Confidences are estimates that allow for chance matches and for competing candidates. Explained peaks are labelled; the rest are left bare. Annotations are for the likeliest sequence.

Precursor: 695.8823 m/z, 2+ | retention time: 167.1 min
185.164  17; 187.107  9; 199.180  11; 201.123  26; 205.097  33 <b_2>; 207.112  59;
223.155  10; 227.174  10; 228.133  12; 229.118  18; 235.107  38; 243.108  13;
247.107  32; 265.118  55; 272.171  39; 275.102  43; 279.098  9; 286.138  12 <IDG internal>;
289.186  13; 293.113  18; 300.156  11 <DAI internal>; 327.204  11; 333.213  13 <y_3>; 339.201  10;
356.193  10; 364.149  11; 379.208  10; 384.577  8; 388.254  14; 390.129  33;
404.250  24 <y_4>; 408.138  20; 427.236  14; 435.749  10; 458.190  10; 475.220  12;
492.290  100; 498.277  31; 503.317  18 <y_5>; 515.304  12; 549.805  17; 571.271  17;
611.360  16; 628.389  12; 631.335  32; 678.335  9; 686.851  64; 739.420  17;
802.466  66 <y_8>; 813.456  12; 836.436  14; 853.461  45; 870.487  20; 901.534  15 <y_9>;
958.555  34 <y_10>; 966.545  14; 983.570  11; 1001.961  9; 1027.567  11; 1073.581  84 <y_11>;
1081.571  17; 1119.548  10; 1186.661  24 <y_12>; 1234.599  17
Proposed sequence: GFIDGVDAIVASVK
Confidence: confident, 99%
Formula: C63H103N15O20
Measured neutral mass: 1389.750 Da
Stretches of unproven order: G1-F2, D7-I9, S12-K14

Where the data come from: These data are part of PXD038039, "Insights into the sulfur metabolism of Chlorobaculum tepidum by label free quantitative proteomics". Sample organism: Chlorobaculum tepidum TLS. Label-free proteomics of the green sulfur bacterium Chlorobaculum tepidum at different metabolic states: sulfur production (10 h), start (20 h) and end (40 h) of sulfur consumption after incubation. Whole cell lysates and purified extracellular sulfur globules were analysed. Protease: trypsin. How were the ions fragmented? By HCD.